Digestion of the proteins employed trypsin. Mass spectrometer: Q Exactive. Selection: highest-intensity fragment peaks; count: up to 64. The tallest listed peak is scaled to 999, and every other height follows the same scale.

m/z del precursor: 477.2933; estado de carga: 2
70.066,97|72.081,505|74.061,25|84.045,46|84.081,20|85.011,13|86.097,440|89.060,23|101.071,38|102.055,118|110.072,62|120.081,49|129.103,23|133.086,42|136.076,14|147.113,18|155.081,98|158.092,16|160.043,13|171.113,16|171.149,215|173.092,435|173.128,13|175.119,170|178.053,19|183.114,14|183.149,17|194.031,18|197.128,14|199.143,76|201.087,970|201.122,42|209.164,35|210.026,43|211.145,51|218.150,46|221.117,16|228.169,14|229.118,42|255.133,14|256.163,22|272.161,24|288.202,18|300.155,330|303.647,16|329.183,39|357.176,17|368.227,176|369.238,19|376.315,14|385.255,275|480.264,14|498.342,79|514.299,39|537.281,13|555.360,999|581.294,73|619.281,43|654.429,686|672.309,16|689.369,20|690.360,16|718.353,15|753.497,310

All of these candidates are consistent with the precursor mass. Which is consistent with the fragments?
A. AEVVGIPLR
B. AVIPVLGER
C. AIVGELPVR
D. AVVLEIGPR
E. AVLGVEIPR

A (AEVVGIPLR). Matched b and y ions: 9 for A, 2 for B, 1 for C, 2 for D and 4 for E.

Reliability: 0.99
Annotated peaks:
  70.066 P immonium
  72.081 V immonium
  84.045 E-H2O immonium
  86.097 L/I immonium
  102.055 E immonium
  158.092 y1-NH3
  171.113 int(GI)
  171.149 int(VV-CO)
  173.092 a2
  175.119 y1
  183.149 int(IP-CO)
  199.143 int(VV)
  201.087 b2
  201.122 int(EV-CO)
  211.145 int(IP)
  229.118 int(EV)
  256.163 int(VVG)
  272.161 a3
  288.202 y2
  300.155 b3
  368.227 y3-NH3
  385.255 y3
  498.342 y4
  555.360 y5
  654.429 y6
  753.497 y7